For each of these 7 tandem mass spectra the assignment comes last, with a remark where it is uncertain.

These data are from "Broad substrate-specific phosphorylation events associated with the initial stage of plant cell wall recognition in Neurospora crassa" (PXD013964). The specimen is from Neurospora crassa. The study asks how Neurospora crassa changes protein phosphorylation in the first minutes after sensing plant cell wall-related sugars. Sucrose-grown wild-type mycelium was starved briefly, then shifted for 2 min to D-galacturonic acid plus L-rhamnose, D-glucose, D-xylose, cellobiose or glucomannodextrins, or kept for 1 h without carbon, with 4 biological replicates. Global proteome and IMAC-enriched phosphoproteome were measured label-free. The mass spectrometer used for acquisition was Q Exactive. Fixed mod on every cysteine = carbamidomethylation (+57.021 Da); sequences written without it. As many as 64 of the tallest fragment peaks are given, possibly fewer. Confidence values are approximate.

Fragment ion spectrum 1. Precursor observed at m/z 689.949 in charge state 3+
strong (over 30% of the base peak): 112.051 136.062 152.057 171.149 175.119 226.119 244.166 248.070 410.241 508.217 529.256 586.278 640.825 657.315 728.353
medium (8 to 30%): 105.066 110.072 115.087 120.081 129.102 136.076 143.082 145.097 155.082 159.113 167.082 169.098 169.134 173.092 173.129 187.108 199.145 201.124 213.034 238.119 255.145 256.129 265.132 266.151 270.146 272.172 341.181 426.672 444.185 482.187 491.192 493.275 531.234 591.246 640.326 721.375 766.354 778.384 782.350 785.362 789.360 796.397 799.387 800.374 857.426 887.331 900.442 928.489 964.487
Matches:
1. SCLTSSS(ph)IT(ph)ATAAAGPCPR, 15%
2. SCLT(ph)SSSIT(ph)ATAAAGPCPR, 15%
3. SCLT(ph)SSS(ph)ITATAAAGPCPR, 10%
4. SCLTS(ph)SSIT(ph)ATAAAGPCPR, 10%
These differ only in where the modification sits.
Labelled peaks, assuming the first: [(175.12, "y1"), (226.12, "internal AGP"), (248.07, "b2"), (255.15, "y2-NH3"), (265.13, "y4(2+)"), (272.17, "y2"), (529.26, "y4"), (586.28, "y5"), (657.32, "y6"), (728.35, "y7"), (799.39, "y8"), (900.44, "y9")]

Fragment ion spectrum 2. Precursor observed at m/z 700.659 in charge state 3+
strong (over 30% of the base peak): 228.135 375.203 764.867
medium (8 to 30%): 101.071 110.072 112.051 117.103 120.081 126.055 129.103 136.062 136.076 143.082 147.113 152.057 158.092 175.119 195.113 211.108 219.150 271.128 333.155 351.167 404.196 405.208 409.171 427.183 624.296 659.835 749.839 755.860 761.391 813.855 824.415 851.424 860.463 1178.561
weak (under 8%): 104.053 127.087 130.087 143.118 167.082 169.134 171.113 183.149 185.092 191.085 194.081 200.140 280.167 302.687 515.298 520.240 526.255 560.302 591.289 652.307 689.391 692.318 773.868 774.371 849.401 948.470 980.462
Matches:
1. VQFVPPSS(ph)PTEQYRPCK, 95%
Cleavages seen: 9 of 16
Labelled peaks: [(101.07, "imm Q"), (120.08, "imm F"), (129.10, "y1-H2O"), (130.09, "y1-NH3"), (136.08, "imm Y"), (147.11, "y1"), (167.08, "internal PS-H2O"), (185.09, "internal PS"), (195.11, "internal PP"), (200.14, "a2"), (211.11, "b2-NH3"), (228.14, "b2"), (375.20, "b3"), (404.20, "y3"), (560.30, "y4"), (624.30, "y10-H3PO4(2+)"), (764.87, "y13-H3PO4(2+)"), (813.86, "y13(2+)"), (851.42, "y6"), (980.46, "y7"), (1178.56, "y9")]

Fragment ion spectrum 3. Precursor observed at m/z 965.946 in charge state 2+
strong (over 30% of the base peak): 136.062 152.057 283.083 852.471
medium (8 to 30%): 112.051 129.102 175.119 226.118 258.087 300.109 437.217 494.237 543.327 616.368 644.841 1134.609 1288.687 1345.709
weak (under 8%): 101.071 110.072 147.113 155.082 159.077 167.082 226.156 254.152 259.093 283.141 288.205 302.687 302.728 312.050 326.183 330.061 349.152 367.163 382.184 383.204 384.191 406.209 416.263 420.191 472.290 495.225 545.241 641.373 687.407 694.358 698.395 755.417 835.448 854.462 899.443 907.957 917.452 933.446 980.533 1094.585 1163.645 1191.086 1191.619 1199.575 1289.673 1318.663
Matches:
1. ASLS(ph)M(ox)GPGPGQPGGPQQIR, 85%
2. AS(ph)LSM(ox)GPGPGQPGGPQQIR, 15%
These differ only in where the modification sits.
Cleavages seen: 13 of 18
Labelled peaks, assuming the first: [(101.07, "imm Q"), (159.08, "b2"), (175.12, "y1"), (254.15, "b3-H2O"), (283.14, "internal PGQ"), (288.21, "y2"), (416.26, "y3"), (437.22, "internal PGPGQ"), (494.24, "internal PGQPGG"), (545.24, "b6-H3PO4"), (641.37, "y5"), (644.84, "y13(2+)"), (698.40, "y6"), (755.42, "y7"), (835.45, "y8-NH3"), (852.47, "y8"), (980.53, "y9"), (1134.61, "y11"), (1191.62, "y12"), (1288.69, "y13"), (1289.67, "y13 isotope"), (1345.71, "y14")]

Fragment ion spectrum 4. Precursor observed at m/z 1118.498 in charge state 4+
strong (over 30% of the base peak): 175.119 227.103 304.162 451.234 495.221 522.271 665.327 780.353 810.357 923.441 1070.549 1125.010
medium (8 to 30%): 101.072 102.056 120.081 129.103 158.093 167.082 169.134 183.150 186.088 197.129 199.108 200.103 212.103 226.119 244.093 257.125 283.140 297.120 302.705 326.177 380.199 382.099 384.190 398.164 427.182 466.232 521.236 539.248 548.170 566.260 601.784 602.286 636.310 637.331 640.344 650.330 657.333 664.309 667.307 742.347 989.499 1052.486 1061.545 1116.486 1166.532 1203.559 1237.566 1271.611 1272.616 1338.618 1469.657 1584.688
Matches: unknown

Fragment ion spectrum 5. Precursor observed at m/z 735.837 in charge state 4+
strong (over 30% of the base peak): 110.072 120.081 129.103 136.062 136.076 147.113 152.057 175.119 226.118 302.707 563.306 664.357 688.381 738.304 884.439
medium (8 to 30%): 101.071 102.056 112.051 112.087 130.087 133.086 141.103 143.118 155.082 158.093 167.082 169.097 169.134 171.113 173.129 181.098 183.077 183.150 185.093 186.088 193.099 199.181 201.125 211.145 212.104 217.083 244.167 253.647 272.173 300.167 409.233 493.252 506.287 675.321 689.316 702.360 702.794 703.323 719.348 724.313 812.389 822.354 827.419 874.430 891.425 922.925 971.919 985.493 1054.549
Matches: no peptide assigned

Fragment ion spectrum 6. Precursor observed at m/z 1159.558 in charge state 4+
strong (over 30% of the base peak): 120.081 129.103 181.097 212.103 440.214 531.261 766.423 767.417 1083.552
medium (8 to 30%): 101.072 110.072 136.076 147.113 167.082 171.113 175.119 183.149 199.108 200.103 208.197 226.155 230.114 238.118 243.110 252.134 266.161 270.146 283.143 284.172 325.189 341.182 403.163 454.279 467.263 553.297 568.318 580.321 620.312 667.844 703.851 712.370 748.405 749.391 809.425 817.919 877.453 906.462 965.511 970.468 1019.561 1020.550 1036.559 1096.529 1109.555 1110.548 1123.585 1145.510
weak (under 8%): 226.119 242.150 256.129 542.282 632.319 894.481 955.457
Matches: unknown

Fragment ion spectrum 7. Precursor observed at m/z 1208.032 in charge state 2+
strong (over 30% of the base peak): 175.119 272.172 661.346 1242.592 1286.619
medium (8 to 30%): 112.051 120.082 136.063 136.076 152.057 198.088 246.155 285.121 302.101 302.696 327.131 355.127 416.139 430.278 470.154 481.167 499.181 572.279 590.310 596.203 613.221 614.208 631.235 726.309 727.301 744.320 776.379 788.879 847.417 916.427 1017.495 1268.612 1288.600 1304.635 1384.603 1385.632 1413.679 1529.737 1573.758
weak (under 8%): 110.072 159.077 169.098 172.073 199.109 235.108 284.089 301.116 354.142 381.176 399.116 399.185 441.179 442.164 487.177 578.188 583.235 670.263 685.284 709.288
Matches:
1. GSANGEDISTVPTATS(ph)ADACALAR, 85%
2. GSANGEDISTVPTAT(ph)SADACALAR, 10%
These differ only in where the modification sits.
Cleavages seen: 10 of 23
Labelled peaks, assuming the first: [(159.08, "internal SA"), (172.07, "internal NG"), (175.12, "y1"), (198.09, "b3-H2O"), (199.11, "internal PT"), (246.16, "y2"), (284.09, "internal GED-H2O"), (301.12, "internal NGE"), (302.10, "internal GED"), (416.14, "internal NGED"), (430.28, "y4"), (499.18, "b6-NH3"), (590.31, "y5"), (613.22, "b7-H2O"), (614.21, "b7-NH3"), (631.24, "b7"), (661.35, "y6"), (726.31, "b8-H2O"), (727.30, "b8-NH3"), (744.32, "b8"), (776.38, "y7"), (847.42, "y8"), (916.43, "y9-H3PO4"), (1017.50, "y10-H3PO4"), (1286.62, "y13-H3PO4"), (1384.60, "y13"), (1573.76, "y16-H3PO4")]